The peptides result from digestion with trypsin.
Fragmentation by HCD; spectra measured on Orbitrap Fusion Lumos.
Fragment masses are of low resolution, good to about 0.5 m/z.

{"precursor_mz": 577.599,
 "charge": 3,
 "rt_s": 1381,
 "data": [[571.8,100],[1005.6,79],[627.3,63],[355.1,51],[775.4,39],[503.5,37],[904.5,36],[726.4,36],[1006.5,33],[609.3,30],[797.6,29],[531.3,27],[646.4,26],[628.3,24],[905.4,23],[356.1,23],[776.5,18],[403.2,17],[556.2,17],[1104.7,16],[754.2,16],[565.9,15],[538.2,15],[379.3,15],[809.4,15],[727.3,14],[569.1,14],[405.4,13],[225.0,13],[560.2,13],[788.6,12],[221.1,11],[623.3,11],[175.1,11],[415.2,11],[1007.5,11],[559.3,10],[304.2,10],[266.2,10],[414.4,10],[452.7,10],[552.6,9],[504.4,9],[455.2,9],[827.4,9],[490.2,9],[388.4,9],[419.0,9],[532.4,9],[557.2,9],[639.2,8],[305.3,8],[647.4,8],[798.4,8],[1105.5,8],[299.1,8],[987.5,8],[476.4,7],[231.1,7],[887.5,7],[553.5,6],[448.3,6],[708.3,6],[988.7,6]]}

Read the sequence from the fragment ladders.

The precursor sits at m/z 577.599 with charge 3+, so the neutral mass is 1729.775 Da.

y-ion ladder, read starting at the C-terminus, from H2O plus a proton (19.018):
y1 175.1: +156.1 = R
y2 304.2: +129.1 = E
y3 403.2: +99.0 = V
y4 531.3: +128.1 = K/Q
y5 646.4: +115.1 = D
y6 775.4: +129.0 = E
y7 904.5: +129.1 = E
y8 1005.6: +101.1 = T
y9 1104.7: +99.1 = V
From the final y ion to the whole peptide (MH+): 626.1 = residues not identified by this step

In the b series, reading runs from the N-terminus and begins at a proton (1.007):
b2 225.0: +224.0 = a gap that could be H + S
b4 455.2: +230.2 = a gap that could be D + D, or E + T, or M + V
b5 556.2: +101.0 = T
b6 627.3: +71.1 = A
b7 726.4: +99.1 = V
b8 827.4: +101.0 = T

These singly charged ions give only part of the sequence: [224.0][230.2]TAVTEED(K/Q)VER.

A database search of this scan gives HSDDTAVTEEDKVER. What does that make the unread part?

HS weighs 224.091, for the gap of 224.0.
DD weighs 230.054, for the gap of 230.2.
Whole peptide: calculated 1729.775 Da, measured 1729.775.

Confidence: near certain
Ion assignments:
175.1,y1
304.2,y2
403.2,y3
531.3,y4
266.2,y4++
646.4,y5
775.4,y6
388.4,y6++
904.5,y7
452.7,y7++
1005.6,y8
503.5,y8++
1104.7,y9
639.2,y11++
754.2,y13++
797.6,y14++
225.0,b2
455.2,b4
556.2,b5
627.3,b6
726.4,b7
827.4,b8
414.4,b8++
887.5,y7-NH3
987.5,y8-H2O
788.6,y14-H2O++
538.2,b5-H2O
609.3,b6-H2O
708.3,b7-H2O
809.4,b8-H2O
405.4,b8-H2O++
571.8,p-H2O+++
532.4,y4 isotope
628.3,b6 isotope
647.4,y5 isotope
727.3,b7 isotope
776.5,y6 isotope
905.4,y7 isotope
1006.5,y8 isotope
1105.5,y9 isotope